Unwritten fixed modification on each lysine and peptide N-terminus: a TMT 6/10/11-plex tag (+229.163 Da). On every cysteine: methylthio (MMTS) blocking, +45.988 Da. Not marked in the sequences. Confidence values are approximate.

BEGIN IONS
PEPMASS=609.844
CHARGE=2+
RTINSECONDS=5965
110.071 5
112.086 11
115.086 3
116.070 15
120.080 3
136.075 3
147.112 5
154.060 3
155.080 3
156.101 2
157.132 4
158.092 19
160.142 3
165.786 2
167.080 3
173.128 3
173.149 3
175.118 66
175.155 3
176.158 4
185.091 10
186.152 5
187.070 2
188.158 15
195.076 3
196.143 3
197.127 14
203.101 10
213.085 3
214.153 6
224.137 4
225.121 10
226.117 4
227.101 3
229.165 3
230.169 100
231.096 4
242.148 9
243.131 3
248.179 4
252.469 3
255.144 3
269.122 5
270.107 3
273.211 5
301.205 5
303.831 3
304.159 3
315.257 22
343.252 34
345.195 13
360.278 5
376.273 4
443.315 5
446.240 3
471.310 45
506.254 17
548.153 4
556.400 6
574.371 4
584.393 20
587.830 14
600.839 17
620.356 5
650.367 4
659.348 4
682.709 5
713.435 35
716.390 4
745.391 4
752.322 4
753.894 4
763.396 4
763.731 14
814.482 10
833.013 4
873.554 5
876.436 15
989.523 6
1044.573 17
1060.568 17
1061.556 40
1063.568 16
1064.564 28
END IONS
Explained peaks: y(1) at 175.118 | y(2) at 304.159 | y(4) at 506.254 | y(7) at 876.436 | b(1) at 343.252 | b(2) at 471.310 | b(3) at 584.393 | b(4) at 713.435 | b(5) at 814.482 | b(7) at 1044.573 | y(1)-17 at 158.092 | a(1) at 315.257 | a(2) at 443.315 | a(3) at 556.400 | precursor-18(2+) at 600.839 | Imm-R-17 at 112.086 | tag ion at 230.169
Proposed peptide: LQLETTER
Probability correct: 0.99
Modified residues: only the fixed ones; Elemental formula: C49[13C]4H92N13[15N]O18; Calculated monoisotopic mass: 1217.6819 Da; Intensity explained: 51%; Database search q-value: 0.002; Measured neutral mass: 1217.673 Da; Order not fixed by the main ion series: none

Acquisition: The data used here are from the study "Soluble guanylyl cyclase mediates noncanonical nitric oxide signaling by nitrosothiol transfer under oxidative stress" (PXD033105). The study covers Mus musculus and Rattus norvegicus. The digesting enzyme was trypsin. Spectrometer: Q Exactive HF.